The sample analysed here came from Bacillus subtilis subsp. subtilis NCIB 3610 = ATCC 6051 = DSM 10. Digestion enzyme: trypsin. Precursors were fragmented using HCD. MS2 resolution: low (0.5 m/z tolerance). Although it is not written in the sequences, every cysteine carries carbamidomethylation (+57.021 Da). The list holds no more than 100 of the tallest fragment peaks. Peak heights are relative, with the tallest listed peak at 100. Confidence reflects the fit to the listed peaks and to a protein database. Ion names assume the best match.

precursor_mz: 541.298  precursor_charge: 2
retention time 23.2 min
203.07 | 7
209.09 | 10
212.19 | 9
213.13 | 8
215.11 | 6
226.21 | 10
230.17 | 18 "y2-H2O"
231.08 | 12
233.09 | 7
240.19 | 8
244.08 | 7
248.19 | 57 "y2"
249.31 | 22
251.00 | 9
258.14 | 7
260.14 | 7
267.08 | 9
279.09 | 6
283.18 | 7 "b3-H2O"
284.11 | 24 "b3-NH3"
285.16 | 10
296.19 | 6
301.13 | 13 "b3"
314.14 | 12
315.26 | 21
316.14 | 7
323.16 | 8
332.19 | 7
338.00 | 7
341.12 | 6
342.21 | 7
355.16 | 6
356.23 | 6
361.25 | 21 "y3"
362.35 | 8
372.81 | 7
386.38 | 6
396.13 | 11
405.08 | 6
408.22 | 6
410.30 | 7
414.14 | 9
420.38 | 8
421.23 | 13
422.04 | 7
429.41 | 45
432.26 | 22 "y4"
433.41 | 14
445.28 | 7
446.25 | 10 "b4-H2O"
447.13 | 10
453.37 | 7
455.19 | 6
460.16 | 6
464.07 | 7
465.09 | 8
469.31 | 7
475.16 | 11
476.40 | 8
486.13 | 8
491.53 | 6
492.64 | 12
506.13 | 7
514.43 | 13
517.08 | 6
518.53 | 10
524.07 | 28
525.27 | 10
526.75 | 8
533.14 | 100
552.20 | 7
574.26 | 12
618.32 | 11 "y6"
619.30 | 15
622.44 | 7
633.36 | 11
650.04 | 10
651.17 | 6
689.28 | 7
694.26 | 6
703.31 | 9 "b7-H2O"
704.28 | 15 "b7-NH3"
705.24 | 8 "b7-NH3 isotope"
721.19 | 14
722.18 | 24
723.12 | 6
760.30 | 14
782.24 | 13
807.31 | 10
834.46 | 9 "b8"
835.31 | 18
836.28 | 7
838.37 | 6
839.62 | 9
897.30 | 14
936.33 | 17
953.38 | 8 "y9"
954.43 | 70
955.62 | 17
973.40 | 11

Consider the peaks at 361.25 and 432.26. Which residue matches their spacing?
The difference is 71.01, which corresponds to alanine (A), residue mass 71.04.

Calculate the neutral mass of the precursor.
1080.581 Da, calculated as (m/z − 1.00728) × 2.

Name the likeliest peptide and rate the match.
KGDYSVALTK (confidence 99%)

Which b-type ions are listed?
b3 and b8.

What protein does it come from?
Uncharacterized protein YbfJ (ybfJ, O31451), residues 97 to 106.

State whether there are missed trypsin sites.
Missed cleavage count: 1; located after K1.

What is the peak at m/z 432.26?
Ion: y4. m/z: 432.26. Corresponds to the last 4 residues (ALTK), charge 1+.